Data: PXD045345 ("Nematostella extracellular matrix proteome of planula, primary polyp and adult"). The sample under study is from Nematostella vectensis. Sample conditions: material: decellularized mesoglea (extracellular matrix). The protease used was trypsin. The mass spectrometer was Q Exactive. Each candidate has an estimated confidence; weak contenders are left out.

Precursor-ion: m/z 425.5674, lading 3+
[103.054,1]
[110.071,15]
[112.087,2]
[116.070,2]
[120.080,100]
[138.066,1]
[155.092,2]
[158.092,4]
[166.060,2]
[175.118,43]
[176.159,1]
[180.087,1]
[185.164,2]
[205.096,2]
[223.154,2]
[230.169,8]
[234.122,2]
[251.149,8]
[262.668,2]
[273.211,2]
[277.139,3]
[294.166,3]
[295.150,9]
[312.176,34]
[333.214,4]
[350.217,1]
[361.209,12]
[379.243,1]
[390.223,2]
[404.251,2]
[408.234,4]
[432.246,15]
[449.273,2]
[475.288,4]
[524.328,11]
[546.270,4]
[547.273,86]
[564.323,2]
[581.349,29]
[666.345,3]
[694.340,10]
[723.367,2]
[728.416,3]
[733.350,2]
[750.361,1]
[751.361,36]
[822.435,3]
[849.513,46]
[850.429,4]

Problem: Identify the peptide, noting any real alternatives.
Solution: (+229.16)-MADFGVLHR
Assignment confidence: 99%

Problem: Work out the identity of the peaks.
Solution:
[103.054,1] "?"
[110.071,15] "H immonium"
[112.087,2] "R-NH3 immonium"
[116.070,2] "?"
[120.080,100] "F immonium"
[138.066,1] "?"
[155.092,2] "?"
[158.092,4] "y1-NH3"
[166.060,2] "?"
[175.118,43] "y1"
[176.159,1] "?"
[180.087,1] "?"
[185.164,2] "?"
[205.096,2] "int(FG)"
[223.154,2] "int(LH-CO)"
[230.169,8] "intact tag"
[234.122,2] "?"
[251.149,8] "int(LH)"
[262.668,2] "y4++"
[273.211,2] "?"
[277.139,3] "?"
[294.166,3] "y2-H2O"
[295.150,9] "y2-NH3"
[312.176,34] "y2"
[333.214,4] "a1"
[350.217,1] "int(VLH)"
[361.209,12] "b1"
[379.243,1] "?"
[390.223,2] "?"
[404.251,2] "a2"
[408.234,4] "y3-NH3"
[432.246,15] "b2"
[449.273,2] "?"
[475.288,4] "?"
[524.328,11] "y4"
[546.270,4] "?"
[547.273,86] "b3"
[564.323,2] "y5-NH3"
[581.349,29] "y5"
[666.345,3] "a4"
[694.340,10] "b4"
[723.367,2] "a5"
[728.416,3] "y6"
[733.350,2] "b5-H2O"
[750.361,1] "?"
[751.361,36] "b5"
[822.435,3] "a6"
[849.513,46] "?"
[850.429,4] "b6"